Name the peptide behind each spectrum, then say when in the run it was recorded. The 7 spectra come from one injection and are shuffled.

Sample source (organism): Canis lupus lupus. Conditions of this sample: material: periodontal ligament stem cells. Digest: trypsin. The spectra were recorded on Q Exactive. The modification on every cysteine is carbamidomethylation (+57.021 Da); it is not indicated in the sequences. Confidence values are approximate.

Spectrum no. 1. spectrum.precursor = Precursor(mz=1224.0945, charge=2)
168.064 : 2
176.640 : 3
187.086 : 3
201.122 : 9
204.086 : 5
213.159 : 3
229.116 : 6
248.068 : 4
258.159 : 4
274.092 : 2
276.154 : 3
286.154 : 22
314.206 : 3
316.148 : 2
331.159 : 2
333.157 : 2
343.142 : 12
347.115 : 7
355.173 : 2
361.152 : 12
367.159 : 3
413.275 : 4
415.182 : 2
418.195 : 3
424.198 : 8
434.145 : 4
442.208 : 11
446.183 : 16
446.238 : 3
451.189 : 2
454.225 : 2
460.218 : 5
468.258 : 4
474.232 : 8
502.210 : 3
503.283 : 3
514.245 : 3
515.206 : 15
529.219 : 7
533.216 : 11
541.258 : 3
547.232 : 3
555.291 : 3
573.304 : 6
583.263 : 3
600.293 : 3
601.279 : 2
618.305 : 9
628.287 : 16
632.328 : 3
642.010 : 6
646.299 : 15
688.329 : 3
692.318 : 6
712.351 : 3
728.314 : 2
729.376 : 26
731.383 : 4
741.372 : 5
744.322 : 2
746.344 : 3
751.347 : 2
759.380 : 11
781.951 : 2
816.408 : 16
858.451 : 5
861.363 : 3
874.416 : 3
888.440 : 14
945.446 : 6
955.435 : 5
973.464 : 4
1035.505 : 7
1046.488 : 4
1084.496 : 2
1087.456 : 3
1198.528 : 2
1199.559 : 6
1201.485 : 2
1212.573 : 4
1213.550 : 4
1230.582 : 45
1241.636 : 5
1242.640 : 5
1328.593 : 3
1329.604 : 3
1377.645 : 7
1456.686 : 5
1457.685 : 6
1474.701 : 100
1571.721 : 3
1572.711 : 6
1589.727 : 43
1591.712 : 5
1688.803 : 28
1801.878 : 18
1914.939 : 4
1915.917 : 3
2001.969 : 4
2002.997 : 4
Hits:
1) VWCSIIVDPFPSTESPENIEK | near certain, 99%
Peak identities:
1474.701  y13
1230.582  y11
1589.727  y14
1688.803  y15
729.376  y6
286.154  b2
1801.878  y16
628.287  b5-H2O
816.408  y7
446.183  b3
515.206  b4-H2O
646.299  b5
361.152  CSI internal
343.142  CSI-H2O internal
759.380  b6
533.216  b4
201.122  SI internal
618.305  a5
474.232  CSII internal
1377.645  y12
347.115  WC internal
945.446  y8
1572.711  y14-NH3
1457.685  y13-NH3
741.372  b6-H2O
858.451  b7
1456.686  y13-H2O
248.068  CS internal
1212.573  y11-H2O
1046.488  y9
731.383  a6
1213.550  y11-NH3
413.275  SIIV internal
434.145  WCS internal
1914.939  y17
258.159  a2
2001.969  y18
547.232  WCSI internal
213.159  IV internal
418.195  a3
1571.721  y14-H2O
712.351  y6-NH3
632.328  y5
502.210  PSTES internal
314.206  SII internal
503.283  y4
276.154  y2
454.225  PENI internal
415.182  PSTE internal
RT (min): 58.8

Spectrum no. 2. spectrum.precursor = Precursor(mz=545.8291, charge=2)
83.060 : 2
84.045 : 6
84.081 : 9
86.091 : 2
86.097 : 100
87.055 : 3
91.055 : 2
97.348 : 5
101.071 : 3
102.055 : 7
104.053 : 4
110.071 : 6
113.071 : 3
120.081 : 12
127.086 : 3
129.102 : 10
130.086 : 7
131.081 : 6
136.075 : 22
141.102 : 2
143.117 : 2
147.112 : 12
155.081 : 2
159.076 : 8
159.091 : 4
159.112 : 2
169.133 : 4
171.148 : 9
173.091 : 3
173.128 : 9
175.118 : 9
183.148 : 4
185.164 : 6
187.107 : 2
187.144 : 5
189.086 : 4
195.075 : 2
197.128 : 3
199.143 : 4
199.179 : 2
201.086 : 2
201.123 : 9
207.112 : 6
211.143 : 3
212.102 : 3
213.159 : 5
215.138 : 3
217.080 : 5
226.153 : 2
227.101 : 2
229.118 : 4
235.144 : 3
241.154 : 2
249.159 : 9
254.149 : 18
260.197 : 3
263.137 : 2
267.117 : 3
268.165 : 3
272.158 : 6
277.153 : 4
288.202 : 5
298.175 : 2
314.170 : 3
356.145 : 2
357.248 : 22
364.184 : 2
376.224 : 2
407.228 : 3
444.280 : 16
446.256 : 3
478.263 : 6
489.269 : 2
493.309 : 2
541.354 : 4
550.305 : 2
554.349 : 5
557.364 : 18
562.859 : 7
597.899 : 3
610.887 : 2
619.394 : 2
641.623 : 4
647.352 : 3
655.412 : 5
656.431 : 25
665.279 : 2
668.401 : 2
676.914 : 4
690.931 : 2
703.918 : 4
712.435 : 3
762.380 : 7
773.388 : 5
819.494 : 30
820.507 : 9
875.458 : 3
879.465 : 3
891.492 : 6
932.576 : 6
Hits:
1) ASLYVLSPIK | near certain, 99%
Peak identities:
86.097  L/I immonium
819.494  y7
656.431  y6
357.248  y3
136.075  Y immonium
254.149  b3-H2O
557.364  y5
444.280  y4
147.112  y1
129.102  y1-H2O
173.128  SL-CO internal
201.123  SL internal
84.081  K-NH3 immonium
249.159  LY-CO internal
159.076  b2
130.086  y1-NH3
272.158  b3
932.576  y8
185.164  VL-CO internal
131.081  a2
213.159  VL internal
277.153  LY internal
183.148  PI-CO internal
260.197  y2
235.144  YV-CO internal
211.143  PI internal
263.137  YV internal
364.184  SLY internal
298.175  LSP internal
376.224  LYV internal
RT (min): 27.1

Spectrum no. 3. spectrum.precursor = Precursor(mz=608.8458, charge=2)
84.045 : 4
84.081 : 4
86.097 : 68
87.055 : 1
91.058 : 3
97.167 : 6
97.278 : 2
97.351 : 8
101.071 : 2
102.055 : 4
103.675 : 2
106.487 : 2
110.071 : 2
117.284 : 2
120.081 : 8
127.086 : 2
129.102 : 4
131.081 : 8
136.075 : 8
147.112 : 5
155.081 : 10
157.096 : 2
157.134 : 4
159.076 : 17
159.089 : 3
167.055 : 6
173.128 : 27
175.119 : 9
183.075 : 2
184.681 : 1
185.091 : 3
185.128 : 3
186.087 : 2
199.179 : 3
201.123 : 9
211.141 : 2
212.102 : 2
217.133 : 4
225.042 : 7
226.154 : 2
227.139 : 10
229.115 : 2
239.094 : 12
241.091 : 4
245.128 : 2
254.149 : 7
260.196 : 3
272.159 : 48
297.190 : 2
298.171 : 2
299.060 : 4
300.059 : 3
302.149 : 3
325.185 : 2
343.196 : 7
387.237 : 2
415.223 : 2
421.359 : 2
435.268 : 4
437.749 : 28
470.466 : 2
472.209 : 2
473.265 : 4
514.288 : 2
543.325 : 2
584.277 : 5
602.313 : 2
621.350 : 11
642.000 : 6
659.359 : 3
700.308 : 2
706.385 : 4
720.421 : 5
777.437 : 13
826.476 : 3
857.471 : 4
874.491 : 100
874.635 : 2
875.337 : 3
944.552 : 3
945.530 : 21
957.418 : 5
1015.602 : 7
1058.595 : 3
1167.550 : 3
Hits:
1) SALAPGVWFLR | near certain, 99%
Peak identities:
874.491  y7
86.097  L/I immonium
272.159  b3
437.749  y7^2+
945.530  y8
159.076  b2
777.437  y6
621.350  y4
155.081  PG internal
175.119  y1
131.081  a2
120.081  F immonium
343.196  b4
254.149  b3-H2O
720.421  y5
435.268  y3
157.134  AL-CO internal
129.102  GV-CO internal
473.265  y8^2+
857.471  y7-NH3
159.089  W immonium
185.128  AL internal
127.086  PG-CO internal
325.185  b4-H2O
157.096  GV internal
RT (min): 52.2

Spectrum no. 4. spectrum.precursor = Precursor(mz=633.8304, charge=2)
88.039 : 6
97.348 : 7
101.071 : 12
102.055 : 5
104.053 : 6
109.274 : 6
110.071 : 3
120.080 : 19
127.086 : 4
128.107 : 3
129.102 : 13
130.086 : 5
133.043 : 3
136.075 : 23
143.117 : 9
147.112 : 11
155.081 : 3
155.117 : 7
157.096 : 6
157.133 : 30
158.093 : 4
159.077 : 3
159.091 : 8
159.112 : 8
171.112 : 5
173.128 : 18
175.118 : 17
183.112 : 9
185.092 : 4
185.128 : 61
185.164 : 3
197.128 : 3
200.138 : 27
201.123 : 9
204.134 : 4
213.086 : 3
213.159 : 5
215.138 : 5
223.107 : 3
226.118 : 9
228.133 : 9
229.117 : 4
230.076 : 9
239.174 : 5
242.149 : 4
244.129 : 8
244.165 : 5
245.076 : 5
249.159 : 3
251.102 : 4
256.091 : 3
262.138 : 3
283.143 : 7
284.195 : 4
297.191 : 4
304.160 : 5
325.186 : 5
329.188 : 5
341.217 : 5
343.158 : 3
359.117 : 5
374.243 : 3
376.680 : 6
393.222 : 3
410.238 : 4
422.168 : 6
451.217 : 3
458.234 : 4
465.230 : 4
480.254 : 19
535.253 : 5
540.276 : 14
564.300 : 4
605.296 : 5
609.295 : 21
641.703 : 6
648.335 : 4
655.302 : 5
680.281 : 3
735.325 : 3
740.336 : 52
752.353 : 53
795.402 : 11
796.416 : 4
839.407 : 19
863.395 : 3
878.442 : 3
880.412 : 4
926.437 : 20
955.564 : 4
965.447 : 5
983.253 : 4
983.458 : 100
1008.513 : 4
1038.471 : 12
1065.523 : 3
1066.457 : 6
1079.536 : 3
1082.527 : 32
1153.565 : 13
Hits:
1) LAVGSVMESAFR | near certain, 99%
Peak identities:
983.458  y9
185.128  b2
740.336  y6
1082.527  y10
157.133  a2
609.295  y5
926.437  y8
839.407  y7
120.080  F immonium
480.254  y4
175.118  y1
1153.565  y11
129.102  VG-CO internal
228.133  AVG internal
143.117  AV-CO internal
226.118  VGS-H2O internal
244.129  VGS internal
104.053  M immonium
157.096  VG internal
102.055  E immonium
171.112  AV internal
965.447  y9-H2O
341.217  b4
410.238  b5-H2O
284.195  b3
158.093  y1-NH3
393.222  y3
159.077  SA internal
RT (min): 31.1

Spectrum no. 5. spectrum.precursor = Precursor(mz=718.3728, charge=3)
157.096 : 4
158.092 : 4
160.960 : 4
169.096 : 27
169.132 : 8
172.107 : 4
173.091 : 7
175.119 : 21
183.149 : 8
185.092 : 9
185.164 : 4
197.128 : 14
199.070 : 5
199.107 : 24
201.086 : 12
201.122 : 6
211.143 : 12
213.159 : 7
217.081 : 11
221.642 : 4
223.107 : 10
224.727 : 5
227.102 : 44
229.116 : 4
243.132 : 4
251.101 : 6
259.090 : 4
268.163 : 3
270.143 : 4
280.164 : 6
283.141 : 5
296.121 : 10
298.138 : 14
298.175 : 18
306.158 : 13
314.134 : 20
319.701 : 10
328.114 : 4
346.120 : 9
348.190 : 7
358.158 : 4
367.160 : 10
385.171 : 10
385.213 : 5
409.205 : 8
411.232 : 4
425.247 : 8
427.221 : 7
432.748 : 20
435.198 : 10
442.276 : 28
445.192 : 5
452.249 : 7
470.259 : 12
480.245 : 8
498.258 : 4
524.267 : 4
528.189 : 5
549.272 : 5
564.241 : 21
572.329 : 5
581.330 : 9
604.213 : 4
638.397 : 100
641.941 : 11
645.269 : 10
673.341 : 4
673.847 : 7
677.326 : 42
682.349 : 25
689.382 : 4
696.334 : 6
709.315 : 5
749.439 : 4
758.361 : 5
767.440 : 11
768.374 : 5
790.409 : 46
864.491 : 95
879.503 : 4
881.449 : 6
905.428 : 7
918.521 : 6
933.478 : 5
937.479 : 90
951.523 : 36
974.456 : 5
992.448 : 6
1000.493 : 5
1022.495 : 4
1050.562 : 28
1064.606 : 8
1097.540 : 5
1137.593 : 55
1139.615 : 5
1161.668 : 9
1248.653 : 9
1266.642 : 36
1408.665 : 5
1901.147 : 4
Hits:
1) AESEEVLFSPLSPEPVPVAR | near certain, 99%
Peak identities:
638.397  y6
864.491  y8
951.523  y9
442.276  y4
175.119  y1
432.748  y8^2+
314.134  SPE internal
298.175  SPL internal
201.086  b2
767.440  y7
296.121  SPE-H2O internal
645.269  b6
319.701  y6^2+
1161.668  y11
581.330  y11^2+
425.247  y4-NH3
1064.606  y10
427.221  LSPE internal
905.428  b8
173.091  a2
348.190  LFS internal
280.164  SPL-H2O internal
992.448  b9
445.192  SEEV internal
758.361  b7
528.189  b5-H2O
974.456  b9-H2O
572.329  y11-H2O^2+
524.267  PLSPE internal
749.439  y7-H2O
689.382  y13-H2O^2+
221.642  y4^2+
358.158  EEV internal
158.092  y1-NH3
268.163  PVA internal
RT (min): 50.6

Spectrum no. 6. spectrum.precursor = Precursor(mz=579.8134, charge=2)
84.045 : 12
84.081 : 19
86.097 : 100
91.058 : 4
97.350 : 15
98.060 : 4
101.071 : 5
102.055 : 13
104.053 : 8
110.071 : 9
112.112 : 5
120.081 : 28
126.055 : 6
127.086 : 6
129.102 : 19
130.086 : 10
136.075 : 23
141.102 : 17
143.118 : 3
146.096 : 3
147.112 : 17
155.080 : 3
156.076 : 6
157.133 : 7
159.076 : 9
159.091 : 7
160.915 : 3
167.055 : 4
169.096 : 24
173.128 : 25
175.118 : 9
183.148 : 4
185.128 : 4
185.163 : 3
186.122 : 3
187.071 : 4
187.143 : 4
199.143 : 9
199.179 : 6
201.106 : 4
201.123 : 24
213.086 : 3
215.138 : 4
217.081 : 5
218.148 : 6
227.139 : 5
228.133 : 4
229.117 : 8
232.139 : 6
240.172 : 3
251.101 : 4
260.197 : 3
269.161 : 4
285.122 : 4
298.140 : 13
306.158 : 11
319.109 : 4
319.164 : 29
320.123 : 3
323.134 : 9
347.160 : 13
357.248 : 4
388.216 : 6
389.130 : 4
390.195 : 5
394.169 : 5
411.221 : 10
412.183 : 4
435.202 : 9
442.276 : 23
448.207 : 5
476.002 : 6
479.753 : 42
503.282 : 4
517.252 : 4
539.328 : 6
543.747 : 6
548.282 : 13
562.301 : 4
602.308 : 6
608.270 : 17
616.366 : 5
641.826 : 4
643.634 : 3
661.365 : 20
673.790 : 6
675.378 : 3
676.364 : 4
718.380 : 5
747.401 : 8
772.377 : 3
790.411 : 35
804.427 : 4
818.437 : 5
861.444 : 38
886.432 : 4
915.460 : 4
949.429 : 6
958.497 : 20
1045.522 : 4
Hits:
1) LSPAELIEMR | near certain, 99%
Peak identities:
86.097  L/I immonium
479.753  y8^2+
861.444  y7
790.411  y6
173.128  a2
201.123  b2
661.365  y5
958.497  y8
102.055  E immonium
548.282  y4
298.140  PAE internal
84.045  E-H2O immonium
306.158  y2
411.221  PAEL internal
175.118  y1
435.202  y3
104.053  M immonium
1045.522  y9
RT (min): 35.2

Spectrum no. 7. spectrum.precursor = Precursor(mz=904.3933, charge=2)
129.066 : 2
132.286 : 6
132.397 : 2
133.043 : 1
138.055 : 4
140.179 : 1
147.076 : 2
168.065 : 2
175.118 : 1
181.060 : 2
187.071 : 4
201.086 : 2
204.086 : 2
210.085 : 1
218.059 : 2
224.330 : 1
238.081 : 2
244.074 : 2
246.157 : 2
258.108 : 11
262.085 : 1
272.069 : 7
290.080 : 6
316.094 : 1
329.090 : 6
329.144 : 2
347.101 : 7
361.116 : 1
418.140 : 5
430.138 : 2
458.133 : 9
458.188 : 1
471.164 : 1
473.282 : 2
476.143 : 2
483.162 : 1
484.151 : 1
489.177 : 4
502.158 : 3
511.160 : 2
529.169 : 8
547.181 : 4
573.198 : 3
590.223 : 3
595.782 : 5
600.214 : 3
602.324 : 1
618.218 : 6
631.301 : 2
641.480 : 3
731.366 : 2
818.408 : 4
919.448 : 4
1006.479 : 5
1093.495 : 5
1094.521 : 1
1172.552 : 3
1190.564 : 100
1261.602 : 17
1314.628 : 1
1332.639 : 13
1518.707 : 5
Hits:
1) ECGEAAPSSTSEEQVAR | near certain, 99%
Peak identities:
1190.564  y11
1261.602  y12
1332.639  y13
258.108  EQ internal
458.133  b4-H2O
529.169  b5-H2O
347.101  b3
272.069  b2-H2O
290.080  b2
329.090  b3-H2O
618.218  b6
1518.707  y15
595.782  y11^2+
418.140  CGEA internal
1006.479  y9
919.448  y8
187.071  GE internal
547.181  b5
600.214  b6-H2O
1172.552  y11-H2O
590.223  a6
473.282  y4
476.143  b4
631.301  y12^2+
329.144  GEAA internal
218.059  CG internal
201.086  EA internal
246.157  y2
731.366  y6
262.085  a2
175.118  y1
602.324  y5
1314.628  y13-H2O
133.043  C(cam) immonium
RT (min): 9.6